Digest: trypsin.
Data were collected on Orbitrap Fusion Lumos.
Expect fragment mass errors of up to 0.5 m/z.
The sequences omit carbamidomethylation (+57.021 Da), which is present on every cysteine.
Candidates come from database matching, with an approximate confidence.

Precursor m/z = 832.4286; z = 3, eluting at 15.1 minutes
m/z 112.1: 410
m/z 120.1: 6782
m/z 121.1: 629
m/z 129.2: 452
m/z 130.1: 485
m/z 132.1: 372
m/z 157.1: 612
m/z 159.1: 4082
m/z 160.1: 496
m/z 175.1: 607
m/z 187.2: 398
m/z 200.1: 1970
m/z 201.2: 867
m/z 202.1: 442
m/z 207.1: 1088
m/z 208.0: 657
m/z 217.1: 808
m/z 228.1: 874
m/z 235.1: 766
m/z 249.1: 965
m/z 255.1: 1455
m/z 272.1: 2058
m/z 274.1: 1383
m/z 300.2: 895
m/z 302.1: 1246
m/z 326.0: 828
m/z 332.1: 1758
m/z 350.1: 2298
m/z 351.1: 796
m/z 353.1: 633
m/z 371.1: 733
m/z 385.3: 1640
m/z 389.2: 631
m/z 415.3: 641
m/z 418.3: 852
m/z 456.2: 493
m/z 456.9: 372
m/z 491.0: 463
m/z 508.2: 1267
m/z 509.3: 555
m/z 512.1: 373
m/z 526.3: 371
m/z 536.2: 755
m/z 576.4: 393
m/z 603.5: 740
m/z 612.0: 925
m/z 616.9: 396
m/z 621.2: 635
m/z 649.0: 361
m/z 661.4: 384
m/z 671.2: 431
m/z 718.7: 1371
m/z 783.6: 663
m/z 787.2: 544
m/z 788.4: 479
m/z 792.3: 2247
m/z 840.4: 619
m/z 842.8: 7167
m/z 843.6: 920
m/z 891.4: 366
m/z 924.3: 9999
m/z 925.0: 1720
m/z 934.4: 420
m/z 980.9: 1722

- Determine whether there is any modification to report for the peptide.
  The answer is no.

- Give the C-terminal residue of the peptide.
  That is arginine (R).

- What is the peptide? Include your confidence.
  FSDWLYTFNVRPEVVQEIPR (99%)

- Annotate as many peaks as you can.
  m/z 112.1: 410 ?
m/z 120.1: 6782 imm F
m/z 121.1: 629 ?
m/z 129.2: 452 ?
m/z 130.1: 485 ?
m/z 132.1: 372 ?
m/z 157.1: 612 y1-H2O+
m/z 159.1: 4082 imm W
m/z 160.1: 496 ?
m/z 175.1: 607 y1+
m/z 187.2: 398 ?
m/z 200.1: 1970 ?
m/z 201.2: 867 ?
m/z 202.1: 442 ?
m/z 207.1: 1088 a2+
m/z 208.0: 657 ?
m/z 217.1: 808 b2-H2O+
m/z 228.1: 874 ?
m/z 235.1: 766 b2+
m/z 249.1: 965 ?
m/z 255.1: 1455 y2-NH3+
m/z 272.1: 2058 y2+
m/z 274.1: 1383 ?
m/z 300.2: 895 ?
m/z 302.1: 1246 ?
m/z 326.0: 828 ?
m/z 332.1: 1758 b3-H2O+
m/z 350.1: 2298 b3+
m/z 351.1: 796 b3+ M+1
m/z 353.1: 633 ?
m/z 371.1: 733 ?
m/z 385.3: 1640 y3+
m/z 389.2: 631 ?
m/z 415.3: 641 ?
m/z 418.3: 852 ?
m/z 456.2: 493 ?
m/z 456.9: 372 ?
m/z 491.0: 463 ?
m/z 508.2: 1267 a4+
m/z 509.3: 555 ?
m/z 512.1: 373 ?
m/z 526.3: 371 ?
m/z 536.2: 755 b4+
m/z 576.4: 393 ?
m/z 603.5: 740 ?
m/z 612.0: 925 y10++
m/z 616.9: 396 ?
m/z 621.2: 635 ?
m/z 649.0: 361 ?
m/z 661.4: 384 y11++
m/z 671.2: 431 ?
m/z 718.7: 1371 y12++
m/z 783.6: 663 ?
m/z 787.2: 544 ?
m/z 788.4: 479 ?
m/z 792.3: 2247 y13++
m/z 840.4: 619 y7+
m/z 842.8: 7167 y14++
m/z 843.6: 920 ?
m/z 891.4: 366 ?
m/z 924.3: 9999 y15++
m/z 925.0: 1720 ?
m/z 934.4: 420 ?
m/z 980.9: 1722 y16++

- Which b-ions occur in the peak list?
  b2, b3 and b4.

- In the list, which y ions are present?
  y1, y2, y3, y7, y10, y11, y12, y13, y14, y15 and y16.

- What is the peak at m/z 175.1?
  The peak at m/z 175.1 belongs to y1+, i.e. the last residue (R), charge 1+.